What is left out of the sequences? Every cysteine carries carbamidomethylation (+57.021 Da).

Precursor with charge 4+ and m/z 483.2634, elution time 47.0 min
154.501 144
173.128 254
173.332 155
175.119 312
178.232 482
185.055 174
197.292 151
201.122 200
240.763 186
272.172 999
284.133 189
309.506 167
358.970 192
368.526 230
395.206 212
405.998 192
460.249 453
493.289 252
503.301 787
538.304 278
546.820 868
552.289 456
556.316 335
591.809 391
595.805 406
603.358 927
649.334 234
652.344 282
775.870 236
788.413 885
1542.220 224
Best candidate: ASIGNIALSPSPVRKS[Phospho]PR
Chance of being right: 85%
Modifications: phosphorylation on S16 | Formula: C80H141N26O27P | Calculated monoisotopic mass: 1929.0197 Da | Error: +2.5 ppm | Cleavages seen: 8 of 17 | Observed mass: 1929.024 Da | Stretches of unproven order: A1-I6, P10-S11, P12-R14, K15-S16
Annotated peaks:
m/z 173.128: internal SI-CO
m/z 175.119: y1
m/z 201.122: internal SI
m/z 272.172: y2
m/z 284.133: y4²⁺
m/z 368.526: y9³⁺
m/z 460.249: y7²⁺
m/z 503.301: y9-H3PO4²⁺
m/z 538.304: b6-H2O
m/z 546.820: y10-H3PO4²⁺
m/z 552.289: y9²⁺
m/z 556.316: b6
m/z 595.805: y10²⁺
m/z 603.358: y11-H3PO4²⁺
m/z 652.344: y11²⁺

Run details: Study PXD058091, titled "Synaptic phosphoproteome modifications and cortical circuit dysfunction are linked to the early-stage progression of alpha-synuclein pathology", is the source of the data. This sample is of Mus musculus origin. Recorded for this sample: strain: C57; material: sensorimotor cortex homogenate; treatment: monomeric alpha-synuclein (control); time: 3 months post-injection; extract: phosphopeptide enrichment (PolyMAC). Digestion was done with trypsin. Acquisition details: instrument Orbitrap Fusion Lumos, fragmentation HCD.